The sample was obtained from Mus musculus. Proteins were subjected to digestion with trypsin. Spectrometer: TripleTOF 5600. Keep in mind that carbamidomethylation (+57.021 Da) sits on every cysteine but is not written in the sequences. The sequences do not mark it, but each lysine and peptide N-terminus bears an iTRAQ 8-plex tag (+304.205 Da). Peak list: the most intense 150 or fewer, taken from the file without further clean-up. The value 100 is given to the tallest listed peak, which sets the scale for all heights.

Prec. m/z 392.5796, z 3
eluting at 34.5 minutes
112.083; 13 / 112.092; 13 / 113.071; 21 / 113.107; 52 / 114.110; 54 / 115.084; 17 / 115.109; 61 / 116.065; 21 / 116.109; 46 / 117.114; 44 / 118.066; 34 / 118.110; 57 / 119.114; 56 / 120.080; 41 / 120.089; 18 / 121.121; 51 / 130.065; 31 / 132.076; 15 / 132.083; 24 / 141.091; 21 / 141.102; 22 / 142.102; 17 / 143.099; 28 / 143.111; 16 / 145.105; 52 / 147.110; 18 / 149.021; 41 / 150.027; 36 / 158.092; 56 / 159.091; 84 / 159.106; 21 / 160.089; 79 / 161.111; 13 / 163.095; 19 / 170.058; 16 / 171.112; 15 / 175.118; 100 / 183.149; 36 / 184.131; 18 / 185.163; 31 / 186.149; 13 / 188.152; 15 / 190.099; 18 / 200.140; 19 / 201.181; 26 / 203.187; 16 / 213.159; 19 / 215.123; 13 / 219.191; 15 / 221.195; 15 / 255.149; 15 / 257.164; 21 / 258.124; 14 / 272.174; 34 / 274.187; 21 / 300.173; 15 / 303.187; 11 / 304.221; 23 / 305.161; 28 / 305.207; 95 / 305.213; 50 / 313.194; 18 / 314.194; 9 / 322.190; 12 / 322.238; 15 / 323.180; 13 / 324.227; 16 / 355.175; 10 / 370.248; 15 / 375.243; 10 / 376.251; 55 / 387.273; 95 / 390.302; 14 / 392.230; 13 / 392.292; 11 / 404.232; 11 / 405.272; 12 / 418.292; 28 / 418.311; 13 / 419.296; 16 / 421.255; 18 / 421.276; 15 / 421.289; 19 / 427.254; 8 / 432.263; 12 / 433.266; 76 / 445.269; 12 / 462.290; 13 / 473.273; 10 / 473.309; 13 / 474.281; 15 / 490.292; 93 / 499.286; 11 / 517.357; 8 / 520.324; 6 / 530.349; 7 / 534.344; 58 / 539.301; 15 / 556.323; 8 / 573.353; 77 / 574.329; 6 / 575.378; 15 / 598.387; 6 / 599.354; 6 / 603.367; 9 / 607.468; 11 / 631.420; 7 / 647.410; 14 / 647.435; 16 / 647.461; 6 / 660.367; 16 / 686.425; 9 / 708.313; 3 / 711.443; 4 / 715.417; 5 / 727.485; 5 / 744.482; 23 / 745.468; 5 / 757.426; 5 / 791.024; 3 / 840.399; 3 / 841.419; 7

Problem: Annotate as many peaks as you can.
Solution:
- y1+, 175.118
- y2+, 274.187
- y3+, 387.273
- y4+, 573.353
- y5+, 686.425
- b1+, 376.251
- b2+, 490.292
- b3+, 603.367
- y1-NH3+, 158.092
- y2-NH3+, 257.164
- y3-NH3+, 370.248
- y4-NH3+, 556.323
- b2-NH3+, 473.273
- a2+, 462.290
- a3+, 575.378
- immonium W, 159.091
- whole tag, 305.213
- reporter ion, 113.107
- reporter ion, 114.110
- reporter ion, 115.109
- reporter ion, 116.109
- reporter ion, 117.114
- reporter ion, 118.110
- reporter ion, 119.114
- reporter ion, 121.121

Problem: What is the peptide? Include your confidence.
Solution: ANIWLVR
Confidence: 99%

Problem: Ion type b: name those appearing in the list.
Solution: b1, b2 and b3.

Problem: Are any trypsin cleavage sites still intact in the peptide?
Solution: No missed cleavages.

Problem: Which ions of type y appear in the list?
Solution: y1, y2, y3, y4 and y5.